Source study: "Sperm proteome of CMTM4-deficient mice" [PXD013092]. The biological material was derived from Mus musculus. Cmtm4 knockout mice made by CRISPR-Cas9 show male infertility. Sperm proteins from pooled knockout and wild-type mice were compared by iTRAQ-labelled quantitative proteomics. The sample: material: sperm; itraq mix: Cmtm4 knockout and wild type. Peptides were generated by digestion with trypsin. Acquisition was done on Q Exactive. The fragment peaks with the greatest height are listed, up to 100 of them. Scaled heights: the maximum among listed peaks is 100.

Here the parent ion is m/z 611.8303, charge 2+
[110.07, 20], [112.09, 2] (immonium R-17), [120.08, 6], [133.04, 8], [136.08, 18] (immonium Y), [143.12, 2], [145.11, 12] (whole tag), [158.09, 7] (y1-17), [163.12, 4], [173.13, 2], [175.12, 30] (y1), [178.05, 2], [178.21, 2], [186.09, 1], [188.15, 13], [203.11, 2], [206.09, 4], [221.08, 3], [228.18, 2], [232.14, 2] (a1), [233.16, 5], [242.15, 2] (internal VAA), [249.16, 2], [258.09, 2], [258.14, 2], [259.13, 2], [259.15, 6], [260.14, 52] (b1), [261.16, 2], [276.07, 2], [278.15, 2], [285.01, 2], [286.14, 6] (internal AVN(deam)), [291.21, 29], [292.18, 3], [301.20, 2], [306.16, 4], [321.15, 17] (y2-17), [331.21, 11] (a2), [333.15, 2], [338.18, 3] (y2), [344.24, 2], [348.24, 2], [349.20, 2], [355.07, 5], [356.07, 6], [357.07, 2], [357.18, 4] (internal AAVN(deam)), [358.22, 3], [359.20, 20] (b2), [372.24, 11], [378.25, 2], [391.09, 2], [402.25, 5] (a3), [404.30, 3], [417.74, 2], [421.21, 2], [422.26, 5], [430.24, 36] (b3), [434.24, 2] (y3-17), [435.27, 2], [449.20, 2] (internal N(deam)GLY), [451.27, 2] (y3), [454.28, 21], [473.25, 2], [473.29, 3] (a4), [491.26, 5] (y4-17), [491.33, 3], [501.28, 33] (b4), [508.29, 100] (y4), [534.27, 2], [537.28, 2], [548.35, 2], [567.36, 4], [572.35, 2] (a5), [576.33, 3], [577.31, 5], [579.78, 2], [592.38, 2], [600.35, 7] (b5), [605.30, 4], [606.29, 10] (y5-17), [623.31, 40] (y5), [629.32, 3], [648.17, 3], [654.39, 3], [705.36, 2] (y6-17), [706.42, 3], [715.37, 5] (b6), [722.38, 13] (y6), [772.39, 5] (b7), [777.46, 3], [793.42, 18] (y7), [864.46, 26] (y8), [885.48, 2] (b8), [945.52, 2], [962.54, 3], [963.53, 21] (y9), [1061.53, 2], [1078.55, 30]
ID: (itraq4)-DVAAVN(deam)GLYR (confidence 99%)
Mods: an iTRAQ 4-plex tag on the N-terminus and deamidation on N6; Elemental formula: C51[13C]3H87N14[15N]O17; Share of listed intensity explained: 64%; Organism: Mus musculus; Neutral mass: 1221.646 Da